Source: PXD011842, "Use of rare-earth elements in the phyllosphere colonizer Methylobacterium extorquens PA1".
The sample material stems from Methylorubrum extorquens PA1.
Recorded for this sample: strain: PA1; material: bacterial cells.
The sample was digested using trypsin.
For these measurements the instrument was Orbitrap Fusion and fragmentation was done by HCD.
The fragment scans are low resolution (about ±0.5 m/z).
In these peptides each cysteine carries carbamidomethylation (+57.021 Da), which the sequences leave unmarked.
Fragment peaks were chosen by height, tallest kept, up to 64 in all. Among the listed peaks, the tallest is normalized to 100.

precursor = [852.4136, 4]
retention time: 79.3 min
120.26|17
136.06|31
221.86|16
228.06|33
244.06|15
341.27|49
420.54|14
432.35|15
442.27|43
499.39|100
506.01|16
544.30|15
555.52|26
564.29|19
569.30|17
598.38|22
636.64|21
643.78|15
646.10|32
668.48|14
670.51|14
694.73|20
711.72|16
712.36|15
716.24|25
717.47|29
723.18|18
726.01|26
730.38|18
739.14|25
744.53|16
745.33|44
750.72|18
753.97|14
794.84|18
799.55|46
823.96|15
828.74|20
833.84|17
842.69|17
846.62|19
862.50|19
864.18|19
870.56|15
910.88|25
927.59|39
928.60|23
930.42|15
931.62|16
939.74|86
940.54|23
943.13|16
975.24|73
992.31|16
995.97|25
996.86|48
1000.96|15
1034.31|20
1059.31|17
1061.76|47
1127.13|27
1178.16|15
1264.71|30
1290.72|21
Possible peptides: {"N(deam)GRPLGFPETGYPAPQGPYYCGVGASNVGPVAR": "likely, 70%"}
Neutral mass: 3405.625 Da
Assigned peaks:
immonium F: 120.26
immonium Y: 136.06
y(4)^2+: 221.86
y(4): 442.27
y(5): 499.39
b(11)^2+: 564.29
y(6): 598.38
b(12)^2+: 646.10
y(7): 712.36
y(8): 799.55
b(16)^2+: 842.69
y(9): 870.56
y(10): 927.59
y(10) M+1: 928.60
y(19)^2+: 975.24
b(19)^2+: 1000.96
y(21)^2+: 1059.31
b(12): 1290.72